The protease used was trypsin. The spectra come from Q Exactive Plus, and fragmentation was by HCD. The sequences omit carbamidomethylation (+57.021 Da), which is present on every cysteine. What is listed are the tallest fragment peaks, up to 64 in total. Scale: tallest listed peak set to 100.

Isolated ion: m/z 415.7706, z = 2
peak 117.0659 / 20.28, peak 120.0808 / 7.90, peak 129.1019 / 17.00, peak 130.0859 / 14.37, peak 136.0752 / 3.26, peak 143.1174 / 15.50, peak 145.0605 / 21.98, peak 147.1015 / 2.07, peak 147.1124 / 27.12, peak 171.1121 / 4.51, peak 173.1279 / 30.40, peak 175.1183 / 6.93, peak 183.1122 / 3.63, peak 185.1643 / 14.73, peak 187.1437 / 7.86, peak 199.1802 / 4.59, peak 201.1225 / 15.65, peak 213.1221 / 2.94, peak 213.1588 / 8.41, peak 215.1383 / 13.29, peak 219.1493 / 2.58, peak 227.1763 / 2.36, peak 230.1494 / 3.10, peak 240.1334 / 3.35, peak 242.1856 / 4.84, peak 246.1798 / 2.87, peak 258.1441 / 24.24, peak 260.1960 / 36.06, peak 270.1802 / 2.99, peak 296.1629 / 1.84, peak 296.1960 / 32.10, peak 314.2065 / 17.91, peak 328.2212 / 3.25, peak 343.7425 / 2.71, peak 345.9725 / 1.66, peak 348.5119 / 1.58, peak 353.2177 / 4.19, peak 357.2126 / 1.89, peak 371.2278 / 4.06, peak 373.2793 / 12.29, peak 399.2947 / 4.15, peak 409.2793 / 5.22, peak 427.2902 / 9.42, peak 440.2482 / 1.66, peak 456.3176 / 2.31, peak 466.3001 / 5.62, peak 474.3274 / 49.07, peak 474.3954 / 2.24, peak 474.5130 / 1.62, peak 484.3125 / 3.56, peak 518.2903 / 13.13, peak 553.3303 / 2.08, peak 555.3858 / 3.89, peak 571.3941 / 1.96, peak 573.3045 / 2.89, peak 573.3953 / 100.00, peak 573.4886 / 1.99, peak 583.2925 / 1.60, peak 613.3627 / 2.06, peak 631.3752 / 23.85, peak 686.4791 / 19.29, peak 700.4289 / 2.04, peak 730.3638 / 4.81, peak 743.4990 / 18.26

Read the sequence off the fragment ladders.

The precursor at m/z 415.7706, charge 2+, has a neutral mass of 829.527 Da.

Reading from the C-terminal end, the y series starts at water plus a proton (19.018):
y1 147.1124: +128.0946 = K
y2 260.1960: +113.0836 = L/I
y3 373.2793: +113.0833 = L/I
y4 474.3274: +101.0481 = T
y5 573.3953: +99.0679 = V
y6 686.4791: +113.0838 = L/I
y7 743.4990: +57.0199 = G
The last y ion falls 87.03 short of MH+, which corresponds to S

b series, read from the N-terminus, starting from a proton (1.007):
b2 145.0605: +144.0532 = a mass that would fit G + S
b3 258.1441: +113.0836 = L/I
b4 357.2126: +99.0685 = V

This spectrum was matched to SGIVTIIK, which has a computed mass of 829.527 Da. The steps do not tell L from I, so the letters chosen there are not shown by the ladders.

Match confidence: 0.99
Peak annotations:
  117.07 a2
  129.10 y1-H2O
  130.09 y1-NH3
  143.12 internal-GI-CO
  145.06 b2
  147.11 y1
  171.11 internal-GI
  173.13 internal-VT-CO
  183.11 internal-VT-H2O
  185.16 internal-IV-CO
  187.14 internal-TI-CO
  199.18 internal-II-CO
  201.12 internal-VT
  213.16 internal-IV
  215.14 internal-TI
  227.18 internal-II
  230.15 a3
  240.13 b3-H2O
  242.19 y2-H2O
  258.14 b3
  260.20 y2
  270.18 internal-GIV
  296.20 internal-IVT-H2O
  314.21 internal-IVT
  328.22 internal-TII
  343.74 y6++
  357.21 b4
  371.23 internal-GIVT
  373.28 y3
  427.29 internal-IVTI
  440.25 b5-H2O
  456.32 y4-H2O
  474.33 y4
  553.33 b6-H2O
  555.39 y5-H2O
  573.40 y5
  686.48 y6
  743.50 y7